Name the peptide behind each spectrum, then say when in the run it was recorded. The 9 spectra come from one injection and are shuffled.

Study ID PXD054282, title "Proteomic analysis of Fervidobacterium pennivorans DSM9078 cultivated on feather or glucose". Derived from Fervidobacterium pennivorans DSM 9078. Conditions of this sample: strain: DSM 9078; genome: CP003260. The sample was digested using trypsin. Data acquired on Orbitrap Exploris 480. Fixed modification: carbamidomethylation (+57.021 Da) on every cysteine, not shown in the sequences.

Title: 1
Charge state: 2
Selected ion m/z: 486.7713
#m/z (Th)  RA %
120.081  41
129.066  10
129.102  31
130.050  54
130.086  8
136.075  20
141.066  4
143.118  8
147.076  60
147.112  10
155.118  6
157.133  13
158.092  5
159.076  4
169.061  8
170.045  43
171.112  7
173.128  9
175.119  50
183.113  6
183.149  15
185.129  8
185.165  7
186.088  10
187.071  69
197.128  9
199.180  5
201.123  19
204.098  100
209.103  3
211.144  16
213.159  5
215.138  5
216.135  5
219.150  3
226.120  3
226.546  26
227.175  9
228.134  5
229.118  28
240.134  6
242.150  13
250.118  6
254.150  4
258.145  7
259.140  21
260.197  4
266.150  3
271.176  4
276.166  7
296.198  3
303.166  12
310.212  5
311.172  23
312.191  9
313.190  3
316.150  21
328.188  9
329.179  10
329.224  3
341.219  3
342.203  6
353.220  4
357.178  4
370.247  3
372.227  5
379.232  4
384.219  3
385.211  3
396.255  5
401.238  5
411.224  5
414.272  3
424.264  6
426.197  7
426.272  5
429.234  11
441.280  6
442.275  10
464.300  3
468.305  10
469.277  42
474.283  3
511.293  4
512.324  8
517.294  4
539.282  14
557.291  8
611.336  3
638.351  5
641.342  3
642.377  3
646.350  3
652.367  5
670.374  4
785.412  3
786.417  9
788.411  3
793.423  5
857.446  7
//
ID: AGLSIDLVGQ, probability 0.99
Interpreted peaks: 147.076 -> y1; 204.098 -> y2; 303.166 -> y3; 129.066 -> b2; 242.150 -> b3; 329.179 -> b4; 557.291 -> b6; 670.374 -> b7; 130.050 -> y1-NH3; 186.088 -> y2-H2O; 187.071 -> y2-NH3; 311.172 -> b4-H2O; 539.282 -> b6-H2O; 652.367 -> b7-H2O; 642.377 -> a7; 240.134 -> int. GLS-H2O; 258.145 -> int. GLS; 316.150 -> int. SID; 328.188 -> int. DLV; 342.203 -> int. IDL; 429.234 -> int. LSID
RT: 83.6 min

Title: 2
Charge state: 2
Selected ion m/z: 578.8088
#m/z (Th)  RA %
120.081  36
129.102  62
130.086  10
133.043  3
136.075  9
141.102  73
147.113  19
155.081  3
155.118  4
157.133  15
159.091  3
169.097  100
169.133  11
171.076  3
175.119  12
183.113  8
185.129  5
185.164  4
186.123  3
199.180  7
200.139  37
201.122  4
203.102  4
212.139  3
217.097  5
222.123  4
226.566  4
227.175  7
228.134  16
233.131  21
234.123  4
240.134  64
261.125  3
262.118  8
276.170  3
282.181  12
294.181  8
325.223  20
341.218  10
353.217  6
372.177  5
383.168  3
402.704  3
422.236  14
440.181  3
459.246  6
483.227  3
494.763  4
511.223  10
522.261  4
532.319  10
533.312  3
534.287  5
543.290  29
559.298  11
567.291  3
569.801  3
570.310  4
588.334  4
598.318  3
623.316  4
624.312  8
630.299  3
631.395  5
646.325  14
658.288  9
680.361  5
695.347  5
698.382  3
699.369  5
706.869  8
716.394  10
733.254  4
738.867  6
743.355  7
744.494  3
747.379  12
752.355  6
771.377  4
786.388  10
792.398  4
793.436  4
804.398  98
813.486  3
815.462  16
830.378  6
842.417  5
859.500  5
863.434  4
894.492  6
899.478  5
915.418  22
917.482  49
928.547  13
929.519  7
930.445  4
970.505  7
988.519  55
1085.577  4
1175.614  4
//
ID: APAIGTSHGAFK, probability 0.99
Interpreted peaks: 147.113 -> y1; 294.181 -> y2; 422.236 -> y4; 559.298 -> y5; 646.325 -> y6; 747.379 -> y7; 804.398 -> y8; 402.704 -> y8++; 917.482 -> y9; 459.246 -> y9++; 988.519 -> y10; 494.763 -> y10++; 1085.577 -> y11; 543.290 -> y11++; 169.097 -> b2; 240.134 -> b3; 353.217 -> b4; 598.318 -> b7; 792.398 -> b9; 863.434 -> b10; 129.102 -> y1-H2O; 130.086 -> y1-NH3; 276.170 -> y2-H2O; 786.388 -> y8-H2O; 899.478 -> y9-H2O; 970.505 -> y10-H2O; 534.287 -> y11-H2O++; 222.123 -> b3-H2O; 141.102 -> a2; 212.139 -> a3; 325.223 -> a4; 569.801 -> precursor-H2O++; 157.133 -> int. AI-CO; 185.129 -> int. AI; 282.181 -> int. PAI; 383.168 -> int. GTSH; 120.081 -> imm(F)
RT: 51.3 min

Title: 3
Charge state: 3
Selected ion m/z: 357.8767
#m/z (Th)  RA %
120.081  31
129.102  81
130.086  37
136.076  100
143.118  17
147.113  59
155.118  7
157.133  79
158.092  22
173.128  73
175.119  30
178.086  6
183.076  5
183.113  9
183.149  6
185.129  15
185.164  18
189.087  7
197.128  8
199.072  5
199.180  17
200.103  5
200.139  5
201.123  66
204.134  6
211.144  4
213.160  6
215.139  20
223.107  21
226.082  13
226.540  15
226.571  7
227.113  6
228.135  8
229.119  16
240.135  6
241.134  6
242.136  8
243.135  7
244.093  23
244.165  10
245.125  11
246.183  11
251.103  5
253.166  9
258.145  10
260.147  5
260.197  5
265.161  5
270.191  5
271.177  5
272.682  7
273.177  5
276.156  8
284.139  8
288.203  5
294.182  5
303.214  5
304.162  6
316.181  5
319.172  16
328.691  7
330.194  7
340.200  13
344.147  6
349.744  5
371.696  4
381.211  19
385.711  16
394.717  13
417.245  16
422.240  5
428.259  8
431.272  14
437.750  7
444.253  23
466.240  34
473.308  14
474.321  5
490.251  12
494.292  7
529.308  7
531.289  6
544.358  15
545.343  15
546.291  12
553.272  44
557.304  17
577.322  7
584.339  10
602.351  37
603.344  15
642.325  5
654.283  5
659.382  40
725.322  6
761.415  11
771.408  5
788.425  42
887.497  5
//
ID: ALVEDIQRK, probability 0.99
Interpreted peaks: 147.113 -> y1; 303.214 -> y2; 431.272 -> y3; 544.358 -> y4; 272.682 -> y4++; 659.382 -> y5; 330.194 -> y5++; 788.425 -> y6; 394.717 -> y6++; 887.497 -> y7; 444.253 -> y7++; 185.129 -> b2; 129.102 -> y1-H2O; 130.086 -> y1-NH3; 771.408 -> y6-NH3; 385.711 -> y6-H2O++; 157.133 -> a2; 344.147 -> int. VED
RT: 25.2 min

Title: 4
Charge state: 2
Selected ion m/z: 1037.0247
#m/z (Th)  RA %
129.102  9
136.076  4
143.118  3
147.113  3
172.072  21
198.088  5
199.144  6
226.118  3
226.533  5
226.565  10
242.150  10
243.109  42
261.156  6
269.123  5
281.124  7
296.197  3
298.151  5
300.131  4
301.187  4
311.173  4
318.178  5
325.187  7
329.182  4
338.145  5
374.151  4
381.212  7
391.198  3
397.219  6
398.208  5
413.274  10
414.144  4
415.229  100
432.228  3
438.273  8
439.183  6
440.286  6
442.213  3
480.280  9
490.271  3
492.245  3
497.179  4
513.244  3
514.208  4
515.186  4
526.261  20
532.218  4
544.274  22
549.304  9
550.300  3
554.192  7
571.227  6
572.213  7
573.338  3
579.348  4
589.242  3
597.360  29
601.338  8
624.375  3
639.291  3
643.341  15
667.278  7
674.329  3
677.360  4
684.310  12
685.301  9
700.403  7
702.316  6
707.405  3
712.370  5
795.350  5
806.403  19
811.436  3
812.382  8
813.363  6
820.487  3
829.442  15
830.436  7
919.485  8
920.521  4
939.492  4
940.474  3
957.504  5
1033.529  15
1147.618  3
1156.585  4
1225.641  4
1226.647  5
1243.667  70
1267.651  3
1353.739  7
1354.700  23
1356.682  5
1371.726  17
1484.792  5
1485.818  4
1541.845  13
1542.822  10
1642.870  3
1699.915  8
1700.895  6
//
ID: GNAMGTGIQPINLYVEPGNK, probability 0.99
Interpreted peaks: 147.113 -> y1; 261.156 -> y2; 318.178 -> y3; 415.229 -> y4; 544.274 -> y5; 643.341 -> y6; 806.403 -> y7; 919.485 -> y8; 1033.529 -> y9; 1243.667 -> y11; 1371.726 -> y12; 1484.792 -> y13; 1541.845 -> y14; 1642.870 -> y15; 1699.915 -> y16; 172.072 -> b2; 243.109 -> b3; 374.151 -> b4; 532.218 -> b6; 589.242 -> b7; 702.316 -> b8; 1267.651 -> b13; 129.102 -> y1-H2O; 397.219 -> y4-H2O; 398.208 -> y4-NH3; 526.261 -> y5-H2O; 1225.641 -> y11-H2O; 1226.647 -> y11-NH3; 1354.700 -> y12-NH3; 677.360 -> y12-H2O++; 414.144 -> b5-NH3; 514.208 -> b6-H2O; 515.186 -> b6-NH3; 571.227 -> b7-H2O; 572.213 -> b7-NH3; 684.310 -> b8-H2O; 685.301 -> b8-NH3; 812.382 -> b9-H2O; 813.363 -> b9-NH3; 674.329 -> a8; 226.118 -> int. QP; 242.150 -> int. IQ; 269.123 -> int. PGN; 325.187 -> int. PIN; 329.182 -> int. GTGI; 391.198 -> int. NLY; 438.273 -> int. PINL; 601.338 -> int. PINLY; 700.403 -> int. PINLYV; 136.076 -> imm(Y)
RT: 75.4 min

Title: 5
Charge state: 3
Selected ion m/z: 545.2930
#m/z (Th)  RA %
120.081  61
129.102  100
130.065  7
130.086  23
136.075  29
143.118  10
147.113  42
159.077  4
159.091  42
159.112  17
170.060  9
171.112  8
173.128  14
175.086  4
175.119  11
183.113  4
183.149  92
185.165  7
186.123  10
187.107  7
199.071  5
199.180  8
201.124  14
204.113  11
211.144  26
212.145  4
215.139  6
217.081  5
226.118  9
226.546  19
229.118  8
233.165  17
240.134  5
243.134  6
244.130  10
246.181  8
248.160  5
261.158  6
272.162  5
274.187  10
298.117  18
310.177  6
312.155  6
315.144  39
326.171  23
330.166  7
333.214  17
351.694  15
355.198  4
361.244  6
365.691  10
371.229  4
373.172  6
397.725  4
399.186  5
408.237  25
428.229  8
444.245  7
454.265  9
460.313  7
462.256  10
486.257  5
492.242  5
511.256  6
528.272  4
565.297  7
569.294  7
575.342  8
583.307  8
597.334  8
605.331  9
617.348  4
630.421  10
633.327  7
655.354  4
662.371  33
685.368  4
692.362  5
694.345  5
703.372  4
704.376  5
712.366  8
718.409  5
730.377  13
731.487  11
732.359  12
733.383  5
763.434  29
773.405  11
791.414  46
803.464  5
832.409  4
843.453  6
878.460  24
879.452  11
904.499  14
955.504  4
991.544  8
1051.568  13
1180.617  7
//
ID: PIDKEFIESLESVK, probability 0.99
Interpreted peaks: 147.113 -> y1; 246.181 -> y2; 333.214 -> y3; 462.256 -> y4; 575.342 -> y5; 662.371 -> y6; 791.414 -> y7; 904.499 -> y8; 1051.568 -> y9; 1180.617 -> y10; 712.366 -> y12++; 211.144 -> b2; 326.171 -> b3; 454.265 -> b4; 583.307 -> b5; 730.377 -> b6; 365.691 -> b6++; 843.453 -> b7; 129.102 -> y1-H2O; 130.086 -> y1-NH3; 444.245 -> y4-H2O; 773.405 -> y7-H2O; 565.297 -> b5-H2O; 183.149 -> a2; 312.155 -> int. IES-H2O; 330.166 -> int. IES; 373.172 -> int. DKE; 486.257 -> int. IDKE; 120.081 -> imm(F); 212.145 -> b2 isotope
RT: 75.7 min

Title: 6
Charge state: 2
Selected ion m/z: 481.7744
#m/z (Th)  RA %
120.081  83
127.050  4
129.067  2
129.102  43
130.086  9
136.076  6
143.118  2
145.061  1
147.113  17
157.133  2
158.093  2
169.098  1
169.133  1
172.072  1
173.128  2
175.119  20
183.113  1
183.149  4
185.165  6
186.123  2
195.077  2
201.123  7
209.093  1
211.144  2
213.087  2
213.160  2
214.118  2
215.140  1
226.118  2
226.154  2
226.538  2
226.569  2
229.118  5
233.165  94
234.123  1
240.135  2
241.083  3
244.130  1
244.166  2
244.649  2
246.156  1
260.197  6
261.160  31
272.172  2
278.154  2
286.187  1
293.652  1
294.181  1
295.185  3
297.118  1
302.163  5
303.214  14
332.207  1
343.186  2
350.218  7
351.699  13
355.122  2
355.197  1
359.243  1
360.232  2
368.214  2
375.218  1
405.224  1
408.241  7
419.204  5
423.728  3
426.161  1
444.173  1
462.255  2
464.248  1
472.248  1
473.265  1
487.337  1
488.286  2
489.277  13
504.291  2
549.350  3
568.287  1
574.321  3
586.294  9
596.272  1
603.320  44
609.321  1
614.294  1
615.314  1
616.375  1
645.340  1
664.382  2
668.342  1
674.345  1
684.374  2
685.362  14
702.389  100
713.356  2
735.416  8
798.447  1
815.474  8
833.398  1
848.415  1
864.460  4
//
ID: FIVNGEKR, probability 0.99
Interpreted peaks: 175.119 -> y1; 303.214 -> y2; 489.277 -> y4; 603.320 -> y5; 302.163 -> y5++; 702.389 -> y6; 351.699 -> y6++; 815.474 -> y7; 408.241 -> y7++; 261.160 -> b2; 360.232 -> b3; 158.093 -> y1-NH3; 286.187 -> y2-NH3; 472.248 -> y4-NH3; 586.294 -> y5-NH3; 293.652 -> y5-NH3++; 684.374 -> y6-H2O; 685.362 -> y6-NH3; 343.186 -> y6-NH3++; 798.447 -> y7-NH3; 233.165 -> a2; 473.265 -> precursor-NH3++; 172.072 -> int. NG; 185.165 -> int. IV-CO; 186.123 -> int. VN-CO; 213.160 -> int. IV; 214.118 -> int. VN; 120.081 -> imm(F)
RT: 31.6 min

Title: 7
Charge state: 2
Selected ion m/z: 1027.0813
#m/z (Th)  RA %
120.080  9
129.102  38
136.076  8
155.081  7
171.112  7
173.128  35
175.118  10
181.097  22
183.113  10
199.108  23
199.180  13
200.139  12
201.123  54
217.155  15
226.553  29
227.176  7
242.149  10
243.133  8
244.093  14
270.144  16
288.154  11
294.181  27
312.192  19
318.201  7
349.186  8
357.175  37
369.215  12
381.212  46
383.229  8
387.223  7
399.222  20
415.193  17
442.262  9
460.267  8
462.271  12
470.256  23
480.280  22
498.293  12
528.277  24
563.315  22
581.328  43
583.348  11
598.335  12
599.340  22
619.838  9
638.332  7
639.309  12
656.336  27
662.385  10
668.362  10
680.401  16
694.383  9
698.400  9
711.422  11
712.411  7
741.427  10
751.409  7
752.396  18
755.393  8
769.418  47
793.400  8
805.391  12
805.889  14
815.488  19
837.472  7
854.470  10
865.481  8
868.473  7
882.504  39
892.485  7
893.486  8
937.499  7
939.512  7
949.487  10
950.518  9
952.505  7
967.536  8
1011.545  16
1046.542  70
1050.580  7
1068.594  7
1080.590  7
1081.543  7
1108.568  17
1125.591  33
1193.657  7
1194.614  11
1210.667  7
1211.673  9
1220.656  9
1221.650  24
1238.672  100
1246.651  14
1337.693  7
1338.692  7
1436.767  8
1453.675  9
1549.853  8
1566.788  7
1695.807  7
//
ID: GNKDIQIIENIPTLSVTVV, probability 0.99
Interpreted peaks: 217.155 -> y2; 318.201 -> y3; 815.488 -> y8; 415.193 -> b4; 528.277 -> b5; 656.336 -> b6; 769.418 -> b7; 882.504 -> b8; 1011.545 -> b9; 1125.591 -> b10; 1238.672 -> b11; 619.838 -> b11++; 668.362 -> b12++; 1436.767 -> b13; 1549.853 -> b14; 868.473 -> b16++; 639.309 -> b6-NH3; 751.409 -> b7-H2O; 752.396 -> b7-NH3; 865.481 -> b8-NH3; 1108.568 -> b10-NH3; 1220.656 -> b11-H2O; 1221.650 -> b11-NH3; 741.427 -> a7; 270.144 -> int. SVT-H2O; 288.154 -> int. SVT; 294.181 -> int. IPT-H2O; 312.192 -> int. IPT; 357.175 -> int. DIQ; 387.223 -> int. SVTV; 399.222 -> int. PTLS; 498.293 -> int. PTLSV; 599.340 -> int. PTLSVT
RT: 98.3 min

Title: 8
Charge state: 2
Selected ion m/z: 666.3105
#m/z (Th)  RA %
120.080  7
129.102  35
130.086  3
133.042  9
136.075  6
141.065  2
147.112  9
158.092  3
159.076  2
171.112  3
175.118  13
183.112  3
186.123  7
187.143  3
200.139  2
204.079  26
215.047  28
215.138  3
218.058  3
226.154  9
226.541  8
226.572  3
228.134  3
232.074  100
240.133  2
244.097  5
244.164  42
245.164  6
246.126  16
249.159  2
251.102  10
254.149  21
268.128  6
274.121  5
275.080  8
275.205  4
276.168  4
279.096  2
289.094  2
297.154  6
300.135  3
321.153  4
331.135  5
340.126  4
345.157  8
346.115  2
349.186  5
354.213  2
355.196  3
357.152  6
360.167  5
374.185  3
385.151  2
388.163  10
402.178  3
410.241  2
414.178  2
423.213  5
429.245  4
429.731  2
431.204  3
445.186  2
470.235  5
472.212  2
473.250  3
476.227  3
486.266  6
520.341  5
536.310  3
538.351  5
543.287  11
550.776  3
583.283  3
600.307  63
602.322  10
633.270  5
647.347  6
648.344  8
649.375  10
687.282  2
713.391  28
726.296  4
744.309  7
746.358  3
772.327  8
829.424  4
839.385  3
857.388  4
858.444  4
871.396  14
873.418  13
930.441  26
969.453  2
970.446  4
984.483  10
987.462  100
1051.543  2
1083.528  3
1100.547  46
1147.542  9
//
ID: ACLGGCIGGGGQPK, probability 0.99
Interpreted peaks: 147.112 -> y1; 244.164 -> y2; 429.245 -> y4; 486.266 -> y5; 543.287 -> y6; 600.307 -> y7; 713.391 -> y8; 873.418 -> y9; 930.441 -> y10; 987.462 -> y11; 1100.547 -> y12; 550.776 -> y12++; 232.074 -> b2; 345.157 -> b3; 402.178 -> b4; 129.102 -> y1-H2O; 130.086 -> y1-NH3; 226.154 -> y2-H2O; 354.213 -> y3-H2O; 355.196 -> y3-NH3; 583.283 -> y7-NH3; 970.446 -> y11-NH3; 1083.528 -> y12-NH3; 204.079 -> a2; 374.185 -> a4; 171.112 -> int. LG; 218.058 -> int. GC; 228.134 -> int. LGG; 246.126 -> int. CL-CO; 274.121 -> int. CL; 275.080 -> int. GGC; 388.163 -> int. CLGG; 133.042 -> imm(C(cam))
RT: 28.5 min

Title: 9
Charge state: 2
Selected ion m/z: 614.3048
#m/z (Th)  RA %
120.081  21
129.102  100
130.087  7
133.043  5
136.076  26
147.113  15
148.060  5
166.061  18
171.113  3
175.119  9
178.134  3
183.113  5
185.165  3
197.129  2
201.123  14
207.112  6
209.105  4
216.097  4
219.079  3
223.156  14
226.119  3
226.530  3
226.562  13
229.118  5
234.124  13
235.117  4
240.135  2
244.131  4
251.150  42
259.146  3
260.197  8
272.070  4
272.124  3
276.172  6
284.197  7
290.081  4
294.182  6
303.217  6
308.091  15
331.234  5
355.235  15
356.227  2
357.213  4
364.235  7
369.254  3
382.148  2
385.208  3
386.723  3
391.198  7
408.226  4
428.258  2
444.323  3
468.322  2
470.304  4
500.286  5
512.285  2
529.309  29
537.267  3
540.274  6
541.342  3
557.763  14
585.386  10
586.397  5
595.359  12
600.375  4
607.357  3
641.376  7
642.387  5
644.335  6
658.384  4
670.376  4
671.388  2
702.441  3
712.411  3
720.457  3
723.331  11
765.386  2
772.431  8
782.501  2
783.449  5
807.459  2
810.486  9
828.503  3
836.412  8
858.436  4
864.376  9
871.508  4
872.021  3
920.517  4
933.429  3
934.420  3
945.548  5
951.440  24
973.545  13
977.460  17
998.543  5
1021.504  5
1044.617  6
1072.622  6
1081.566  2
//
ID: LHIDKIAECE, probability 0.99
Interpreted peaks: 148.060 -> y1; 308.091 -> y2; 864.376 -> y7; 977.460 -> y8; 557.763 -> y9++; 251.150 -> b2; 364.235 -> b3; 607.357 -> b5; 920.517 -> b8; 290.081 -> y2-H2O; 223.156 -> a2; 133.043 -> imm(C(cam))
RT: 35.0 min